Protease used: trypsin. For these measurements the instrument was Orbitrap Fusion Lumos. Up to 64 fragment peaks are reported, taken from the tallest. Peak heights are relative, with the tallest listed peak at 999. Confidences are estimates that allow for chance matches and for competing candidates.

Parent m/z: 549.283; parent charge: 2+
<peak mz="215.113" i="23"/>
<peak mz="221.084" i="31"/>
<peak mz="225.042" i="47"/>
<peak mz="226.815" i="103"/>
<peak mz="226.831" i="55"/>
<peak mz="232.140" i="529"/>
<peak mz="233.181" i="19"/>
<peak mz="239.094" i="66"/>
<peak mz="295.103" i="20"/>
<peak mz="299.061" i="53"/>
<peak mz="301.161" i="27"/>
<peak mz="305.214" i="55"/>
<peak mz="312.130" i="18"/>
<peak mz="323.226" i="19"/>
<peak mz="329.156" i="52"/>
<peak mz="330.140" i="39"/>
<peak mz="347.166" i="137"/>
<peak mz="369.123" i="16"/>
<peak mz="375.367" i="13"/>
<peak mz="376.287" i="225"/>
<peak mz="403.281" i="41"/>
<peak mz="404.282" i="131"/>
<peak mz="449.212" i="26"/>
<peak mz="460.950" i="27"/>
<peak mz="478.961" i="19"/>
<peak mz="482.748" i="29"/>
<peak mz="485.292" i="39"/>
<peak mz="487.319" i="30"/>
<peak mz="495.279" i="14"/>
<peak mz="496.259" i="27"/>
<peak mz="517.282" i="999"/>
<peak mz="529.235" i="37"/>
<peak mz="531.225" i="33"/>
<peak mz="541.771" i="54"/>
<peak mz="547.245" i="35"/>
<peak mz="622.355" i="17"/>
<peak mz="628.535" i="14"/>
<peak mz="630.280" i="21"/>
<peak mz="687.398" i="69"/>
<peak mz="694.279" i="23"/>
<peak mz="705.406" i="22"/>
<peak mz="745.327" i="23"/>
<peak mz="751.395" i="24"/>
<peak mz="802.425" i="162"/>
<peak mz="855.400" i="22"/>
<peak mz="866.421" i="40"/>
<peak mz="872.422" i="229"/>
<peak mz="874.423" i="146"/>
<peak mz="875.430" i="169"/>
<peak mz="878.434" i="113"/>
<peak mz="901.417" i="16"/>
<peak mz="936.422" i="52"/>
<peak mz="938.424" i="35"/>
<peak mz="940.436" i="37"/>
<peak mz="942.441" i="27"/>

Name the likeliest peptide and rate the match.
  (+304.21)-VM(+15.99)AEN(+0.98)GR | 0.99

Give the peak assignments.
232.140 -> y2; 347.166 -> y3; 547.245 -> y5; 694.279 -> y6; 404.282 -> b1; 622.355 -> b3; 751.395 -> b4; 866.421 -> b5; 215.113 -> y2-NH3; 329.156 -> y3-H2O; 330.140 -> y3-NH3; 529.235 -> y5-H2O; 630.280 -> y6-CH4SO; 487.319 -> b2-CH4SO; 687.398 -> b4-CH4SO; 802.425 -> b5-CH4SO; 376.287 -> a1; 517.282 -> precursor-CH4SO^2; 305.214 -> intact tag

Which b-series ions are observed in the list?
b1, b3, b4 and b5.

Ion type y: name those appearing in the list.
y2, y3, y5 and y6.

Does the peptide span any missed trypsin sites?
Missed cleavages: none.

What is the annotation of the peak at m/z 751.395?
Assignment for m/z 751.395: b4, i.e. the first 4 residues (VMAE), charge 1+.